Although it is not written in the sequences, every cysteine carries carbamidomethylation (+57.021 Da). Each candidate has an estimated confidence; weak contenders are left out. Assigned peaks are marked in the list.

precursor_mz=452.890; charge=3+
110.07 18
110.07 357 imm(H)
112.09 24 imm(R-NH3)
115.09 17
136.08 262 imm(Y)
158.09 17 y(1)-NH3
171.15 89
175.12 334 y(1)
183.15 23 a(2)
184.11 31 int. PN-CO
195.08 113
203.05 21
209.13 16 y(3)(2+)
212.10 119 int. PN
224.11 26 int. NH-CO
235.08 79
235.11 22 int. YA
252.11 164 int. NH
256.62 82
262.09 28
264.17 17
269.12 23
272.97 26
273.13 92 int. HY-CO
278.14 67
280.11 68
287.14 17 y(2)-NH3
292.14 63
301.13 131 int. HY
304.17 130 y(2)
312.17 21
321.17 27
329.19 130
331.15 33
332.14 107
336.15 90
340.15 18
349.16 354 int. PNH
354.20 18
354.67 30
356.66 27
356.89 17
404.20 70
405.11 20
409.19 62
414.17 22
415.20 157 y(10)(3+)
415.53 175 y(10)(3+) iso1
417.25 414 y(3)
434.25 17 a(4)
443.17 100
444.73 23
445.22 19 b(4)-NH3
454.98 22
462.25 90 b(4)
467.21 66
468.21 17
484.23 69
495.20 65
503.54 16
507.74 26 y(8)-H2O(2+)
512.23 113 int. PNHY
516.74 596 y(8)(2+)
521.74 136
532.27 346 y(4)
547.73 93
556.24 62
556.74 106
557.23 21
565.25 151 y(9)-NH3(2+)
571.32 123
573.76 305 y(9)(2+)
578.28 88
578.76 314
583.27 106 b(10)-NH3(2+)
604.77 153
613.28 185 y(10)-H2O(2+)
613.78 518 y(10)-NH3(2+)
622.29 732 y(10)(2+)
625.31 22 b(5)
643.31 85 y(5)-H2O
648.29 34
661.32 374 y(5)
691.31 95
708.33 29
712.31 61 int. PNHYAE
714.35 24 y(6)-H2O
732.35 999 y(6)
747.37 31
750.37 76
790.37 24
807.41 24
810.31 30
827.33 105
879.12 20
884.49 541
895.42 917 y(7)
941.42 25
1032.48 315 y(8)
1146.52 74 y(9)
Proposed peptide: IPNHYAEDLER
P(correct): 99%
Modifications: none | Molecular formula: C59H89N17O20 | Monoisotopic mass: 1355.6470 Da | Matched intensity: 70% | Organism: Homo sapiens | Observed mass: 1355.648 Da | Stretches of unproven order: none

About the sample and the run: Sample origin: Homo sapiens. Method used for fragmentation: HCD.